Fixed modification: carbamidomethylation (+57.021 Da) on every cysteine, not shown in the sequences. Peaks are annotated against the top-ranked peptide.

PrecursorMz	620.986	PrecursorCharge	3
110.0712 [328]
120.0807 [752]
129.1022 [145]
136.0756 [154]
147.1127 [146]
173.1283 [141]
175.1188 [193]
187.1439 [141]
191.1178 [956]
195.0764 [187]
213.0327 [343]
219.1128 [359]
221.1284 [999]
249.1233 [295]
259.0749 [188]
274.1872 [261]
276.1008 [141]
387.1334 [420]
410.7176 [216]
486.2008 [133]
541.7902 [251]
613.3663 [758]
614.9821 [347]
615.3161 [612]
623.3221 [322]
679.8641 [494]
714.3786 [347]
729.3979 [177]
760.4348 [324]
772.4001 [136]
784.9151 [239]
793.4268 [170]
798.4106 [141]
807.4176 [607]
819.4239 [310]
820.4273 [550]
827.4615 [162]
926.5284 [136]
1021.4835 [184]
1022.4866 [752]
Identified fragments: 175.12 = y1+ | 274.19 = y2+ | 613.37 = y5+ | 760.43 = y6+ | 541.79 = y9++ | 623.32 = y10++ | 679.86 = y11++ | 729.40 = y12++ | 793.43 = y13++ | 276.10 = b2+ | 784.92 = y13-NH3++ | 259.07 = b2-NH3+ | 387.13 = b3-NH3+ | 486.20 = b4-NH3+ | 772.40 = b7-CH4SO+ | 614.98 = parent-H2O+++ | 110.07 = imm H | 120.08 = imm F | 136.08 = imm Y | 615.32 = parent-H2O+++ isotope
Rank 1: QM[+15.9949]QVLYGQHFPIEVR
Posterior probability: 99%
Mods: oxidation on M2
Calculated mass: 1859.9352 Da
Cleavages seen: 9 of 14
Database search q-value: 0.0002
Protein match: Signal transducer and activator of transcription 5A (STAT5A, P42229)
Position in protein: 17-31
Protein's organism: Homo sapiens
Precursor neutral mass: 1859.936 Da
Order not fixed by the main ion series: Q1-M2, G7-H9, P11-E13

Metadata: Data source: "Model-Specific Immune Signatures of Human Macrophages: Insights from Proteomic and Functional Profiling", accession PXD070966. Species of origin: Homo sapiens. Enzyme: trypsin. Which instrument and fragmentation? Orbitrap Exploris 480 and HCD.